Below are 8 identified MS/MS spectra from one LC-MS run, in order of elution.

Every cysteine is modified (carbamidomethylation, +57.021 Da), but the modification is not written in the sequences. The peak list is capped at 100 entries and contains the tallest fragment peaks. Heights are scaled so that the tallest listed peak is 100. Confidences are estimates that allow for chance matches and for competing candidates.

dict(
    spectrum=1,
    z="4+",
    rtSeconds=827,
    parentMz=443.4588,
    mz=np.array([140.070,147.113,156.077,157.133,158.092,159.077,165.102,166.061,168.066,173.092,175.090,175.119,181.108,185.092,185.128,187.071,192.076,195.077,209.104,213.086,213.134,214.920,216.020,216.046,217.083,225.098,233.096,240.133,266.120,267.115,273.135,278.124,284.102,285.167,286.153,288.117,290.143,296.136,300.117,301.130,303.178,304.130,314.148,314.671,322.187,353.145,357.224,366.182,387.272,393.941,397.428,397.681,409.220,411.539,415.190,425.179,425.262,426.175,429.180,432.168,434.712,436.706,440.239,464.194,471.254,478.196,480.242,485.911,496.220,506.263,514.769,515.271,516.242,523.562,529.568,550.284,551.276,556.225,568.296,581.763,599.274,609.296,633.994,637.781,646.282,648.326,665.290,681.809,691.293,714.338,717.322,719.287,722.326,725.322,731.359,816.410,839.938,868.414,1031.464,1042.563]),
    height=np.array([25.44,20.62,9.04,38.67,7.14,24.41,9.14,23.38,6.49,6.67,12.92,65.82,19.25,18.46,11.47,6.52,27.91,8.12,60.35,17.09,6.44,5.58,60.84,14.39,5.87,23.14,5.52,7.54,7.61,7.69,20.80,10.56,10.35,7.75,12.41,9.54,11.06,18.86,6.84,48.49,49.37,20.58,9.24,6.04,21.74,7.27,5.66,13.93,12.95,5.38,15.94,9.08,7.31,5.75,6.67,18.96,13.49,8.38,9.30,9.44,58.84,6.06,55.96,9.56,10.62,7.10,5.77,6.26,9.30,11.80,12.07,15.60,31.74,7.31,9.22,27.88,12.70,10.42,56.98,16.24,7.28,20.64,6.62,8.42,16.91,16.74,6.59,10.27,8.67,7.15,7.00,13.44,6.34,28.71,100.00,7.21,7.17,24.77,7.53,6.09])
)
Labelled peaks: 175.119 [y1 +R] | 303.178 [y2 +Q] | 440.239 [y3 +H] | 568.296 [y4 +Q] | 731.359 [y5 +Y] | 366.182 [y5^2] | 868.414 [y6 +H] | 434.712 [y6^2] | 290.143 [y6^3] | 1031.464 [y7 +Y] | 516.242 [y7^2] | 581.763 [y8^2 +M] | 646.282 [y9^2 +E] | 681.809 [y10^2 +A] | 725.322 [y11^2 +S] | 529.568 [y12^3 +H] | 397.428 [y12^4] | 415.190 [y13^4 +A] | 185.128 [b2 +LA] | 322.187 [b3 +H] | 409.220 [b4 +S] | 609.296 [b6 +AE] | 158.092 [y1-17] | 285.167 [y2-18] | 286.153 [y2-17] | 550.284 [y4-18] | 551.276 [y4-17] | 714.338 [y5-17] | 637.781 [y9-17^2] | 722.326 [b7-18] | 157.133 [a2] | 159.077 [int. SA] | 181.108 [int. AH-28] | 209.104 [int. AH] | 225.098 [int. HS] | 273.135 [int. YH-28] | 278.124 [int. AHS-18] | 288.117 [int. SAE] | 296.136 [int. AHS] | 301.130 [int. YH] | 425.179 [int. HSAE] | 432.168 [int. MYH] | 464.194 [int. YHY] | 397.681 [y12^4 13C]
Possible peptides:
1. LAHSAEMYHYQHQR	high, 99%
PTMs: none; Error: +0.3 ppm; Intensity explained: 63%; Stretches of unproven order: none

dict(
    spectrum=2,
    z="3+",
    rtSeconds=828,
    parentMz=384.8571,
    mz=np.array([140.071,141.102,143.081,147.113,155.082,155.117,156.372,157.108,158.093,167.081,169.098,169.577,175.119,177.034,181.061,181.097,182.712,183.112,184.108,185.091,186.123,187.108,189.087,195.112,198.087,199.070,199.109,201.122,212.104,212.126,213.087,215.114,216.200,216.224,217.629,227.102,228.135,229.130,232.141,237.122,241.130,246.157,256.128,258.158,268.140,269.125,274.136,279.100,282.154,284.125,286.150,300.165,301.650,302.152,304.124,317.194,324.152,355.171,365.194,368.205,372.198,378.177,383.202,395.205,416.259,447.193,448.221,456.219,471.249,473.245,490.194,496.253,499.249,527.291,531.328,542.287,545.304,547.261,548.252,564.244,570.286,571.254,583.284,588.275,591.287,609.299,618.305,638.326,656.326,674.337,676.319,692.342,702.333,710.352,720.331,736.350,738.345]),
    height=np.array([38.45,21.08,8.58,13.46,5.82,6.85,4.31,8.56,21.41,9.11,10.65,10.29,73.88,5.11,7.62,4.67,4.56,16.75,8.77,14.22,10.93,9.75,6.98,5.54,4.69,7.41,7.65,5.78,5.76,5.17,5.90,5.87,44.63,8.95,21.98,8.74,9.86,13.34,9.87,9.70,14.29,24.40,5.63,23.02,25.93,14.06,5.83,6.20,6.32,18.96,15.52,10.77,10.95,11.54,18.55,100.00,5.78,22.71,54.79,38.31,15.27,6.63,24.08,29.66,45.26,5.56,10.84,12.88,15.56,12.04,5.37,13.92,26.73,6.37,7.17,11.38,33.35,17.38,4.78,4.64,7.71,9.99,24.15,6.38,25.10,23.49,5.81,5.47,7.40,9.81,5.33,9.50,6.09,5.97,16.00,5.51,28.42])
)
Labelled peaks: 175.119 [y1 +R] | 232.141 [y2 +G] | 395.205 [y3 +Y] | 496.253 [y4 +T] | 583.284 [y5 +S] | 368.205 [b4] | 499.249 [b5 +M] | 570.286 [b6 +A] | 157.108 [y1-18] | 158.093 [y1-17] | 215.114 [y2-17] | 378.177 [y3-17] | 471.249 [a5] | 542.287 [a6]
Possible peptides:
1. RPGGMASTYGR	high, 99%
PTMs: none; Error: -1.0 ppm; Intensity explained: 20%; Stretches of unproven order: R1-G4

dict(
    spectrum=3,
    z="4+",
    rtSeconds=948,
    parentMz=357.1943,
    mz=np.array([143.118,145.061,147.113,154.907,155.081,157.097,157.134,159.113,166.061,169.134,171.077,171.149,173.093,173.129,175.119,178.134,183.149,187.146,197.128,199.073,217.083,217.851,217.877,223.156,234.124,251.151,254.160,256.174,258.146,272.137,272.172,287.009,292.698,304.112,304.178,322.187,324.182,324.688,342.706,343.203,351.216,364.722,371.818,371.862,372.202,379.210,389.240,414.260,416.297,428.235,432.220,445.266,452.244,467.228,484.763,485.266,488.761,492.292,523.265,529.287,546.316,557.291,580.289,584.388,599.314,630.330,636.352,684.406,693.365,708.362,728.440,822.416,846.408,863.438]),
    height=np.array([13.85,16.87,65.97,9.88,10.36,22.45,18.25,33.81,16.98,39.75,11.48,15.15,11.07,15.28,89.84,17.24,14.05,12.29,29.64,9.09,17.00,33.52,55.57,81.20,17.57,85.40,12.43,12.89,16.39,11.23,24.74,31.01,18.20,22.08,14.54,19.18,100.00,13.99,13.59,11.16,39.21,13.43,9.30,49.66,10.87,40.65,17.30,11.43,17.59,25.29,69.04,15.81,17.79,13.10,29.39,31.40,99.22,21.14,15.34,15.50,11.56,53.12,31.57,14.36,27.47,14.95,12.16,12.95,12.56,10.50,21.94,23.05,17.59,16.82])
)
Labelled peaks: 175.119 [y1 +R] | 445.266 [y4 +GGR] | 546.316 [y5 +T] | 324.182 [y6^2 +T] | 863.438 [y8 +TD] | 432.220 [y8^2] | 488.761 [y9^2 +I] | 557.291 [y10^2 +H] | 371.862 [y10^3] | 452.244 [y13^3 +GAL] | 428.235 [y4-17] | 529.287 [y5-17] | 630.330 [y6-17] | 846.408 [y8-17] | 322.187 [int. ALH] | 372.202 [int. TGGR] | 379.210 [int. GALH] | 467.228 [int. HITD]
Possible peptides:
1. AGALHITDTTGGRR	high, 99%
PTMs: none; Error: -0.2 ppm; Intensity explained: 35%; Stretches of unproven order: G2-L4, T7-D8, G11-R13

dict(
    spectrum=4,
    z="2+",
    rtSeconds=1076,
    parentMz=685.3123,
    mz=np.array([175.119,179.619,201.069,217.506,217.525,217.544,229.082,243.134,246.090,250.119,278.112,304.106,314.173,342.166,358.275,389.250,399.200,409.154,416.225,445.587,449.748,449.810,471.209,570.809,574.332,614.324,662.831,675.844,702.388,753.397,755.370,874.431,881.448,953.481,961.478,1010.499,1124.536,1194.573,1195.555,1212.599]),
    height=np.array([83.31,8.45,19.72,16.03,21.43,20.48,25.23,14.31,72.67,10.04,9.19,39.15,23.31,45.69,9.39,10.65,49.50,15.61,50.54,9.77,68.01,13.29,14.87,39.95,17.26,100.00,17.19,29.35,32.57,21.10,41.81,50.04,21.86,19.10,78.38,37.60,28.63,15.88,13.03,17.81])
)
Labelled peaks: 175.119 [y1 +R] | 389.250 [y3 +TI] | 574.332 [y5 +GQ] | 702.388 [y6 +Q] | 874.431 [y8 +GD] | 961.478 [y9 +S] | 1124.536 [y10 +Y] | 246.090 [b2 +MN] | 409.154 [b3 +Y]
Possible peptides:
1. MNYSGDQGQTIR	high, 99%
PTMs: none; Error: +0.6 ppm; Intensity explained: 32%; Stretches of unproven order: M1-N2, G5-D6, G8-Q9, T10-I11

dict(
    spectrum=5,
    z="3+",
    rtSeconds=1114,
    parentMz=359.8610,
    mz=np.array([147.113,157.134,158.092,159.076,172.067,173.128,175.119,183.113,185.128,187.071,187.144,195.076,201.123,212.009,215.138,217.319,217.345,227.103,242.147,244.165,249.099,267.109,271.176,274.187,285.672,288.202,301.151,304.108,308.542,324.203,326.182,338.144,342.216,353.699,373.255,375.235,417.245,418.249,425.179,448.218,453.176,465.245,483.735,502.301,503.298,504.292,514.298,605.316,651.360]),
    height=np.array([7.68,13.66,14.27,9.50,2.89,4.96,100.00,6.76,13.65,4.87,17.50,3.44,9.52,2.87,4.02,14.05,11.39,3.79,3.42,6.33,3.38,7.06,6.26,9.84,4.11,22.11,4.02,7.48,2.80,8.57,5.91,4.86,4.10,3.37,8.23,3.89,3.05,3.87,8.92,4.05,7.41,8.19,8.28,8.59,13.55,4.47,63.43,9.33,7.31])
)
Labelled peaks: 175.119 [y1 +R] | 274.187 [y2 +V] | 373.255 [y3 +V] | 502.301 [y4 +E] | 301.151 [b3 +KGD] | 448.218 [b4 +F] | 158.092 [y1-17]
Possible peptides:
1. KGDFQEVVR	high, 99%
PTMs: none; Error: -0.3 ppm; Intensity explained: 29%; Stretches of unproven order: K1-D3

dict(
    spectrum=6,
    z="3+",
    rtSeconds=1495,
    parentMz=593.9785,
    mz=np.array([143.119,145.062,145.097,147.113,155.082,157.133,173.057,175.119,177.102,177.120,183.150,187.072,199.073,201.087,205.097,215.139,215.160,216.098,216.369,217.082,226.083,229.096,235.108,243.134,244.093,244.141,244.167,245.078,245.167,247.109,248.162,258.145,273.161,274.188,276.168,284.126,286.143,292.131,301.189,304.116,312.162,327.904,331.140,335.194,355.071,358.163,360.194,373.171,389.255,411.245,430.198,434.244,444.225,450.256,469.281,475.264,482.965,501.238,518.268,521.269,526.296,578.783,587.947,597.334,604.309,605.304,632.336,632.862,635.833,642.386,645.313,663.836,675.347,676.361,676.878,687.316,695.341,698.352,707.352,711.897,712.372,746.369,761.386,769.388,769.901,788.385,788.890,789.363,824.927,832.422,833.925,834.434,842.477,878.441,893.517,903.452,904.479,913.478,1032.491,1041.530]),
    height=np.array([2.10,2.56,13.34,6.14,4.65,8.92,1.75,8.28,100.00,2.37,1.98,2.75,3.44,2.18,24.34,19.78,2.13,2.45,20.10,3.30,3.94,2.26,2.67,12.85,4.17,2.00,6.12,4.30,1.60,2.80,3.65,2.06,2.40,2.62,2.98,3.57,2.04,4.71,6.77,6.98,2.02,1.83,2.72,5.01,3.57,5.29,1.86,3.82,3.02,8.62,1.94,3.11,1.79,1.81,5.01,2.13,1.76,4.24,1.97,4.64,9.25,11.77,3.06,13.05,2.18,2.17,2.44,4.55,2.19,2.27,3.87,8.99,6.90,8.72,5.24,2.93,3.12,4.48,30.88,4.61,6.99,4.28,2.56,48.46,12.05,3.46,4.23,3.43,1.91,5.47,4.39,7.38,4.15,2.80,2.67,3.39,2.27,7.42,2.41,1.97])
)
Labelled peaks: 147.113 [y1 +K] | 248.162 [y2 +T] | 335.194 [y3 +S] | 642.386 [y6 +PPL] | 893.517 [y9 +PGP] | 632.862 [y13^2] | 676.361 [y14^2 +S] | 711.897 [y15^2 +A] | 833.925 [y17^2 +ED] | 243.134 [b2 +IE] | 358.163 [b3 +D] | 824.927 [y17-18^2] | 215.139 [a2] | 216.098 [int. ASG] | 834.434 [y17^2 13C]
Possible peptides:
1. IEDASGASRPGPPPLSTK	high, 99%
PTMs: none; Error: -1.5 ppm; Intensity explained: 14%; Stretches of unproven order: G6-R9, P10-P12, P13-L15

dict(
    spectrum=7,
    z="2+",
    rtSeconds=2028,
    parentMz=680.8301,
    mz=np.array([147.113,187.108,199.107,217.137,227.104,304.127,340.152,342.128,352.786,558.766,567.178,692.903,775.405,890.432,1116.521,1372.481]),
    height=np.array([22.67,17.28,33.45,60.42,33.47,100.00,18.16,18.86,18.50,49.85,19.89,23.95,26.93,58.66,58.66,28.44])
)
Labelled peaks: 775.405 [y8] | 890.432 [y9 +D] | 1116.521 [y11 +PE] | 558.766 [y11^2] | 217.137 [a2] | 199.107 [int. PE-28] | 227.104 [int. PE] | 342.128 [int. PED]
Possible peptides:
1. MLPEDGANLSSAR	fairly high, 90%
PTMs: none; Error: +0.3 ppm; Intensity explained: 58%; Stretches of unproven order: M1-L2, P3-E4, G6-R13

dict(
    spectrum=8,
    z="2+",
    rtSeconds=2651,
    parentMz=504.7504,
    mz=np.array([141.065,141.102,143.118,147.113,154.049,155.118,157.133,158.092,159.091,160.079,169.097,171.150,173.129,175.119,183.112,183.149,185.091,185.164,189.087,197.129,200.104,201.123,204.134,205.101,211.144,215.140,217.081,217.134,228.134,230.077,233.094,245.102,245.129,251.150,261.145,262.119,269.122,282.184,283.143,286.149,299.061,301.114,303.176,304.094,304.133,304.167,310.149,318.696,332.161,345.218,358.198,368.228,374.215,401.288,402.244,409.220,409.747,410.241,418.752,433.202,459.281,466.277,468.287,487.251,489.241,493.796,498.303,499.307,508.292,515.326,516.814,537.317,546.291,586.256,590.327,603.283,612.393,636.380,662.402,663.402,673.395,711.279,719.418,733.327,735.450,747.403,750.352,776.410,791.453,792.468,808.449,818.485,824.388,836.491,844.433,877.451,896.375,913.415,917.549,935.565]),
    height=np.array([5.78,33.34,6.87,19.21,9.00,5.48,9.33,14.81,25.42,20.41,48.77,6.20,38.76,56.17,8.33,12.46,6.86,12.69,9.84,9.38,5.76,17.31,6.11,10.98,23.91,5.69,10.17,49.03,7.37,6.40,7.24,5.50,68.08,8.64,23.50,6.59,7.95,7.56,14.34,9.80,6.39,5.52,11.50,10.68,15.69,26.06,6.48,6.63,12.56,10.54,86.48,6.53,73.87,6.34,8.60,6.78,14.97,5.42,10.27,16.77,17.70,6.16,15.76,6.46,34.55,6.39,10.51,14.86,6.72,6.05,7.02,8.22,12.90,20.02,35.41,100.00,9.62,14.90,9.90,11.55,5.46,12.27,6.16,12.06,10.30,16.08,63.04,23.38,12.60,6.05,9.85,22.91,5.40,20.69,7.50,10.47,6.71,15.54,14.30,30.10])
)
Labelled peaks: 175.119 [y1 +R] | 590.327 [y6] | 776.410 [y7 +W] | 877.451 [y8 +T] | 233.094 [b2 +MT] | 733.327 [b7] | 158.092 [y1-17] | 205.101 [a2] | 159.091 [imm W]
Possible peptides:
1. MTWGGLSTR	fairly high, 90%
PTMs: none; Error: +0.4 ppm; Intensity explained: 12%; Stretches of unproven order: G4-S7
Probably mixed in: KVTHAVVTVPAYFNDAQR, charge 4, m/z 504.77; its peaks: 303.176 [y2] | 374.215 [y3] | 466.277 [b4] | 489.241 [y4] | 537.317 [b5] | 603.283 [y5] | 636.380 [b6] | 735.450 [b7] | 750.352 [y6] | 913.415 [y7] | 935.565 [b9]

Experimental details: Taxonomy: Bos taurus. Recorded for this sample: material: anterior pituitary; treatment: high plane of nutrition; time: 21 weeks of age. Digestion enzyme: trypsin. These are HCD spectra acquired on Q Exactive HF.